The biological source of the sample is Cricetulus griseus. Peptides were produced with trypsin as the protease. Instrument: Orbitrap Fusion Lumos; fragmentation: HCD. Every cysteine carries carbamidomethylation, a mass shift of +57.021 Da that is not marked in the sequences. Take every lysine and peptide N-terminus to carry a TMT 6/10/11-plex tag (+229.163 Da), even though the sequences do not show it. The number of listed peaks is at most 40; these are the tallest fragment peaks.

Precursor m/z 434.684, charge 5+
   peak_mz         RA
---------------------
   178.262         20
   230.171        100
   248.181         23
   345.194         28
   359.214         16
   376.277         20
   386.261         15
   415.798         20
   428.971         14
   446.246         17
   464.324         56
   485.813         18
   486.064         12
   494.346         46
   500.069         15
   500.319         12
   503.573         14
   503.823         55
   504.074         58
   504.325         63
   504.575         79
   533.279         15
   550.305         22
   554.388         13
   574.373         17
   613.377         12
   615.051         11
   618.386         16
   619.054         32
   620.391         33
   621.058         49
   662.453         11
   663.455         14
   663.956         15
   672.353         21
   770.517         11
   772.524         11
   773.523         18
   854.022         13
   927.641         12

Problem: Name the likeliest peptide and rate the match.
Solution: ESSRPVKPPKK (99%)

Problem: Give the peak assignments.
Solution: 230.171 = whole tag | 345.194 = b4++ | 359.214 = b1 | 376.277 = y1 | 415.798 = y3++ | 428.971 = y5+++ | 446.246 = b2 | 464.324 = y4++ | 494.346 = y7+++ | 533.279 = b3 | 554.388 = int. PVK | 613.377 = b7-NH3++ | 672.353 = b4-NH3 | 927.641 = y4